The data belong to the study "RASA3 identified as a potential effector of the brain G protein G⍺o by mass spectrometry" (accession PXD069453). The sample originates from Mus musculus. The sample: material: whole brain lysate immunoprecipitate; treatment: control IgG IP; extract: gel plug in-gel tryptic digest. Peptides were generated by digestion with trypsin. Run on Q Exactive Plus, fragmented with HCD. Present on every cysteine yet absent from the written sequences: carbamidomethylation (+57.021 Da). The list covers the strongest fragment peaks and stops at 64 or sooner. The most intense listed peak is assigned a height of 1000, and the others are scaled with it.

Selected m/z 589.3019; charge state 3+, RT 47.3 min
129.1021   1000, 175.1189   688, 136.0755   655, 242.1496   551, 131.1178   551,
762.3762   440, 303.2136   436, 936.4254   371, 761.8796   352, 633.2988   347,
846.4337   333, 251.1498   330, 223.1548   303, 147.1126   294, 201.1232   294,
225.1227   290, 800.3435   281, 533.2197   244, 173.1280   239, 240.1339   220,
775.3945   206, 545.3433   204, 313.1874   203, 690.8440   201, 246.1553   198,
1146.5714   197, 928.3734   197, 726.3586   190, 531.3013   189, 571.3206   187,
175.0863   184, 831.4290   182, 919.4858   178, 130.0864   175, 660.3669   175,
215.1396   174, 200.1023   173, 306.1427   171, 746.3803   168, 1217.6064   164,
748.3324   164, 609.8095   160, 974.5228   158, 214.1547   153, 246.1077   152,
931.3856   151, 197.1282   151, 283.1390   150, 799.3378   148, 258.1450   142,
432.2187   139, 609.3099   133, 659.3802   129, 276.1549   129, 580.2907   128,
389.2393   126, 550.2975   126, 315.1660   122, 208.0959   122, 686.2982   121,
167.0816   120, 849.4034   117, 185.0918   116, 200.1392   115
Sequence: HLDIAQEQGDKVGEAR [confident, 99%]
Elemental formula: C73H120N24O27
Calculated mass: 1764.8755 Da
Backbone bonds with an ion: 8 of 15
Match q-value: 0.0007
Organism: Mus musculus
Stretches of unproven order: H1-L2, D3-I4, Q6-Q8, G9-D10, K11-V12, G13-E14
Marked peaks: 175.12 y1, 223.15 a2, 240.13 b4++, 246.16 y2, 251.15 b2, 432.22 y4, 550.30 b5, 659.38 y6, 831.43 y8